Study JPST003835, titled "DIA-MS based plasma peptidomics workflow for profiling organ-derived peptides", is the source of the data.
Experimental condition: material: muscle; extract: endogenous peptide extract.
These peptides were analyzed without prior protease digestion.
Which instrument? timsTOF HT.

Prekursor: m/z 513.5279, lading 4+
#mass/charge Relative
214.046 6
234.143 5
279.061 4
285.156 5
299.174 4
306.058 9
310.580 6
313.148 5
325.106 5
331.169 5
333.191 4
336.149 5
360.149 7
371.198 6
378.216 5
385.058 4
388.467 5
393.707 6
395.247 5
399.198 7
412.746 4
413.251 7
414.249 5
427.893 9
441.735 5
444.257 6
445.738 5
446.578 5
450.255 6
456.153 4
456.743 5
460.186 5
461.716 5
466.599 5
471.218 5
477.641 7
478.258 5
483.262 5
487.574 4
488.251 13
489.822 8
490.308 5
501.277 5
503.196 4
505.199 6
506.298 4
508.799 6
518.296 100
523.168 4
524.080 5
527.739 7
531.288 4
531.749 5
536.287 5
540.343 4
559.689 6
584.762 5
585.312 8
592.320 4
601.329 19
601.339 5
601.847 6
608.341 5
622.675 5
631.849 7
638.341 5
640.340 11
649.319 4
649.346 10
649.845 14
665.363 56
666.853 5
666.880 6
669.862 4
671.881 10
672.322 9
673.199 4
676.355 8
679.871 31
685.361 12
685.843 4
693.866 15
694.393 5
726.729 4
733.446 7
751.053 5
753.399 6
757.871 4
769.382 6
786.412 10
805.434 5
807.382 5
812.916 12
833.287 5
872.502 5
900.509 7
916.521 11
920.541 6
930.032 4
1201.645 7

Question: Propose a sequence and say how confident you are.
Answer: GQLKSSGQLKSGGSAFGQVKS (99%)

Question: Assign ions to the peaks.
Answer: 234.143 [y2] | 518.296 [y5] | 665.363 [y6] | 333.191 [y6++] | 812.916 [y17++] | 622.675 [y19+++] | 299.174 [b3] | 601.329 [b6] | 786.412 [b8] | 393.707 [b8++] | 450.255 [b9++] | 693.866 [b15++] | 649.346 [b20+++] | 501.277 [y5-NH3] | 805.434 [y8-H2O] | 640.340 [b7-H2O] | 769.382 [b8-NH3] | 441.735 [b9-NH3++] | 649.845 [b14-NH3++] | 685.361 [b15-NH3++] | 285.156 [internal GQV] | 413.251 [internal GQVK]

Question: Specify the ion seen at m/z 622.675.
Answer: mz=622.675; ion=y19+++; description=the last 19 residues (LKSSGQLKSGGSAFGQVKS), charge 3+

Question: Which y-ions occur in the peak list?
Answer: y2, y5, y6, y17 and y19.

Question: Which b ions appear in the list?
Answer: b3, b6, b8, b9, b15 and b20.